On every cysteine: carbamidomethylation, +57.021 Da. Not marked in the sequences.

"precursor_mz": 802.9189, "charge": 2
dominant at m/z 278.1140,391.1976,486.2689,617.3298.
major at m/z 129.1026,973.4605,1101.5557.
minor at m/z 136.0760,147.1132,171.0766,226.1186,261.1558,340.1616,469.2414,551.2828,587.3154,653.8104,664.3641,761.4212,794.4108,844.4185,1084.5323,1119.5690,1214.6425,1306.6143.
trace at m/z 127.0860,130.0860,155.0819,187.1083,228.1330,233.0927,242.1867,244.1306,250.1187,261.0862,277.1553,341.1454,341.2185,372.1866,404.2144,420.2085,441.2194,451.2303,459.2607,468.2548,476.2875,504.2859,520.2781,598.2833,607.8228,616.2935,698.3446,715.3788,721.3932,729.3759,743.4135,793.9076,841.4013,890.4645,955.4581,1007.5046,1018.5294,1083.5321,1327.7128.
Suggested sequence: YNLLKEEQTPQNK
Conf.: 0.99
Other possibilities: none
Elemental formula: C70H113N19O24; Share of listed intensity explained: 76%; Bonds covered: 11 of 12; From protein: L-lactate dehydrogenase A chain (LDHA, P00338); Location: 10-22; Organism: Homo sapiens; Measured neutral mass: 1603.823 Da; Peptide ends: one end was not made by the enzyme
Matched peaks: 129.10 = y1-H2O | 130.09 = y1-NH3 | 136.08 = Imm-Y | 147.11 = y1 | 226.12 = int(PQ) | 228.13 = int(NL) | 242.19 = int(LK) | 244.13 = y2-NH3 | 250.12 = a2 | 261.09 = b2-NH3 | 261.16 = y2 | 278.11 = b2 | 340.16 = int(PQN) | 341.22 = int(NLL) | 372.19 = y3-NH3 | 391.20 = b3 | 468.25 = y4-H2O | 469.24 = y4-NH3 | 476.29 = a4 | 486.27 = y4 | 504.29 = b4 | 551.28 = y9^2+ | 587.32 = y5 | 607.82 = y10^2+ | 664.36 = y11^2+ | 698.34 = y6-NH3 | 715.38 = y6 | 721.39 = y12^2+ | 743.41 = b6-H2O | 761.42 = b6 | 793.91 = parent-H2O^2+ | 794.41 = parent-NH3^2+ | 844.42 = y7 | 890.46 = b7 | 955.46 = y8-H2O | 973.46 = y8 | 1018.53 = b8 | 1084.53 = y9-NH3 | 1101.56 = y9 | 1119.57 = b9 | 1214.64 = y10 | 1327.71 = y11

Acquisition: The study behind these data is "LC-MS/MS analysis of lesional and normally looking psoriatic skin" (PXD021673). Source species: Homo sapiens. Experimental condition: material: healthy skin; clinical group: healthy volunteer. Proteolytic enzyme: trypsin. Acquisition: HCD on Q Exactive.